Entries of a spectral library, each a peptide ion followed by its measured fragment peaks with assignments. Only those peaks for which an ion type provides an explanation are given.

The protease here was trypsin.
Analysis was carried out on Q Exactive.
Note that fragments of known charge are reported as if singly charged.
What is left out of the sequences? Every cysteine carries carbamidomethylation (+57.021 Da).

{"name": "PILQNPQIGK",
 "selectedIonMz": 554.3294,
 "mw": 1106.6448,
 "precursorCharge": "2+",
 "moz": [183.1488, 211.1434, 129.1019, 542.3278, 897.5144, 226.1178, 147.1123, 204.1337, 130.0860, 317.2173, 101.0711, 656.3713, 340.1613, 767.3979, 339.2004, 784.4268, 186.1233, 356.1917, 242.1495, 324.2277, 171.1126, 452.2870, 639.3462, 143.1176, 549.3035],
 "intensity": [999, 436, 344, 296, 239, 199, 195, 189, 148, 116, 114, 100, 78, 74, 65, 59, 57, 54, 52, 48, 46, 38, 37, 36, 35],
 "label": ["a(2)", "b(2)", "y(1)-H2O", "y(5)", "y(8)", "PQ internal", "y(1)", "y(2)", "y(1)-NH3", "y(3)", "Imm-Q", "y(6)", "QNP internal", "y(7)-NH3", "PQI internal", "y(7)", "y(2)-H2O", "LQN internal", "LQ internal", "b(3)", "IG internal", "b(4)", "y(6)-NH3", "IG-CO internal", "b(5)-NH3"]}
Match probability: 0.99

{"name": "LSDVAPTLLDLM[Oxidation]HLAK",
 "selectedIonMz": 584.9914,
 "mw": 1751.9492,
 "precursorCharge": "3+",
 "moz": [110.0713, 173.1280, 129.1020, 201.1227, 147.1124, 1267.7023, 843.4330, 302.1350, 294.1797, 130.0859, 892.5186, 316.1480, 956.5196, 183.1122, 312.1909, 779.4328, 218.1488, 1203.6971, 200.1387, 615.3221, 286.1382, 540.2983],
 "intensity": [999, 816, 641, 617, 604, 486, 395, 381, 262, 247, 228, 219, 203, 200, 199, 191, 158, 153, 123, 110, 107, 103],
 "label": ["Imm-H", "a(2)", "y(1)-H2O", "b(2)", "y(1)", "y(11)", "y(7)", "SDV internal", "PTL-H2O internal", "y(1)-NH3", "b(9)-H2O", "b(3)", "y(8)", "b(2)-H2O", "PTL internal", "b(8)-H2O", "y(2)", "y(11)-CH4SO", "y(2)-H2O", "y(5)", "DVA internal", "PTLLD internal"]}
Match probability: 0.95
Next best: LSDVAPTLLDLMH[Oxidation]LAK - 0.05

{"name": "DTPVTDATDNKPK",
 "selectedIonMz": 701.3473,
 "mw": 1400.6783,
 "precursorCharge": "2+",
 "moz": [189.0858, 1185.6060, 169.1324, 989.4835, 197.1273, 244.1639, 129.1014, 1167.5933, 773.4019, 888.4395, 217.0802, 296.1212, 298.1745, 413.2006, 147.1119, 486.2983, 171.1121, 130.0857, 243.1440, 226.1536, 395.1917, 181.0970, 314.1335, 201.1219, 280.1634, 1088.5439, 495.2437, 199.1060, 173.0917, 372.2549],
 "intensity": [999, 917, 865, 843, 519, 417, 292, 221, 191, 188, 175, 175, 166, 152, 125, 103, 99, 87, 85, 79, 77, 74, 71, 66, 65, 63, 58, 49, 44, 37],
 "label": ["a(2)", "y(11)", "PV-CO internal", "y(9)", "PV internal", "y(2)", "y(1)-H2O", "y(11)-H2O", "y(7)", "y(8)", "b(2)", "b(3)-H2O", "TPV internal", "b(4)", "y(1)", "y(4)", "TP-CO internal", "y(1)-NH3", "NK internal", "y(2)-H2O", "b(4)-H2O", "TP-H2O internal", "b(3)", "VT internal", "TPV-H2O internal", "y(10)", "y(9)^2", "TP internal", "AT internal", "y(3)"]}
Match probability: 0.99